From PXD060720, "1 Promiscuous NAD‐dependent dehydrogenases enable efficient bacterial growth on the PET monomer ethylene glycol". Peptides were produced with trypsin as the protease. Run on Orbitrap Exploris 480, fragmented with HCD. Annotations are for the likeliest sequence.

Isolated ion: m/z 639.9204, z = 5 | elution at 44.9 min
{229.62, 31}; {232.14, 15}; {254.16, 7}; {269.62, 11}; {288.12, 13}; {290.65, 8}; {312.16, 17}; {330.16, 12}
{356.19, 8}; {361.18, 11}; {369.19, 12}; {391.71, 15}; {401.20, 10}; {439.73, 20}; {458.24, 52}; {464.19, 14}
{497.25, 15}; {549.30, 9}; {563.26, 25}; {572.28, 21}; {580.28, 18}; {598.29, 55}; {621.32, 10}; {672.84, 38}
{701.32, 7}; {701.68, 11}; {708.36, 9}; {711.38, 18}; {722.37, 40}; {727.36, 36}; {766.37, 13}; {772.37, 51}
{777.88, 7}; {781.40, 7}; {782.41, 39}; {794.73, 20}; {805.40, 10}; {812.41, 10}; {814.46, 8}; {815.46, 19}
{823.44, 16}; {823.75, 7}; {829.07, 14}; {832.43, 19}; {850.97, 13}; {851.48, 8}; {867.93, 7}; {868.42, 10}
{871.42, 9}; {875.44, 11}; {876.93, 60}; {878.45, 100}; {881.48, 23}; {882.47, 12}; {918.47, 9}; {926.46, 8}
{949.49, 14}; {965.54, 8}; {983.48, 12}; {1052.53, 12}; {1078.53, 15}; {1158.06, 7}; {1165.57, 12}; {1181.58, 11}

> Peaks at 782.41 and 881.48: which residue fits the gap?
Measured gap 99.07 versus residue mass 99.07: a match to valine (V).

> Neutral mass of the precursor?
3194.566 Da [(m/z − 1.00728) × 5].

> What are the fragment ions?
232.14: y2 +GR
361.18: y3 +E
458.24: y4 +P
229.62: y4²⁺
572.28: y5 +N
701.32: y6 +E
871.42: y8 +GI
621.32: y11²⁺ +RVN[Deamidated]
727.36: y13²⁺ +PD
777.88: y14²⁺ +T
876.93: y16²⁺ +PT
926.46: y17²⁺ +V
983.48: y18²⁺ +N
701.68: y19³⁺ +H
1158.06: y21²⁺ +PD
772.37: y21³⁺
805.40: y22³⁺ +V
829.07: y23³⁺ +A
254.16: b2 +RP
369.19: b3 +D
497.25: b4 +Q
598.29: b5 +T
711.38: b6 +I
356.19: b6²⁺
782.41: b7 +A
391.71: b7²⁺
881.48: b8 +V
672.84: b12²⁺
722.37: b13²⁺ +V
794.73: b22³⁺
832.43: b23³⁺ +I
875.44: b24³⁺ +E
867.93: y16-H2O²⁺
868.42: y16-NH3²⁺
580.28: b5-H2O
290.65: b5-H2O²⁺
812.41: b15-H2O²⁺
312.16: VPD internal
464.19: PDHN internal
563.26: PDHNV internal

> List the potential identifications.
RPDQTIAVPDHNVPTTPDRVN[Deamidated]GIENPEGR (prob. 95%)